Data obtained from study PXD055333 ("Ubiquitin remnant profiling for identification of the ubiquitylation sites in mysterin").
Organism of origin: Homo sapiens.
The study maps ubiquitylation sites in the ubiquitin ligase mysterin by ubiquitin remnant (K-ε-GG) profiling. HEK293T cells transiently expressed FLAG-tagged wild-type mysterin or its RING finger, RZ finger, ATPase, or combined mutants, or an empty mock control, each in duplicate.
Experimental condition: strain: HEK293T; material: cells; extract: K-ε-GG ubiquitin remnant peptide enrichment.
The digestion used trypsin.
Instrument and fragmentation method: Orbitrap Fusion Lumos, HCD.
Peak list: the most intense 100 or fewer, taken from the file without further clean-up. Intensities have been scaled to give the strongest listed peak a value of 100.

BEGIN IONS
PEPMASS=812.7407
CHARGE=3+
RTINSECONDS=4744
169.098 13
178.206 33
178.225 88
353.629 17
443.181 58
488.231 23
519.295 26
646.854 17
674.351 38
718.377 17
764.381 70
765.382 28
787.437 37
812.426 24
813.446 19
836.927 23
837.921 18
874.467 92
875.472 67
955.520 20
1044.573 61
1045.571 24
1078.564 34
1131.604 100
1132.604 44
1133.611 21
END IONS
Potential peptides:
- NMK(gg)YIPTEDVSGLSLEEQLR (90%)
Mods: a diglycine remnant of ubiquitin on K3
Molecular formula: C104H170N28O37S
Monoisotopic mass: 2435.2002 Da
Matched intensity: 70%
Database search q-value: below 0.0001
From protein: Baculoviral IAP repeat-containing protein 2 (BIRC2, Q13490)
Observed mass: 2435.200 Da
Residues the ladder does not order: N1-K3, Y4-I5, P6-V10, G12-L13, E16-R20
Matched peaks: 674.35 = y5+; 787.44 = y6+; 874.47 = y7+; 1044.57 = y9+; 1131.60 = y10+; 836.93 = y15++; 488.23 = b3+; 764.38 = b5+; 443.18 = internal PTED; 519.30 = internal K(gg)YI; 765.38 = b5+ M+1; 875.47 = y7+ M+1; 1045.57 = y9+ M+1; 1132.60 = y10+ M+1; 1133.61 = y10+ M+2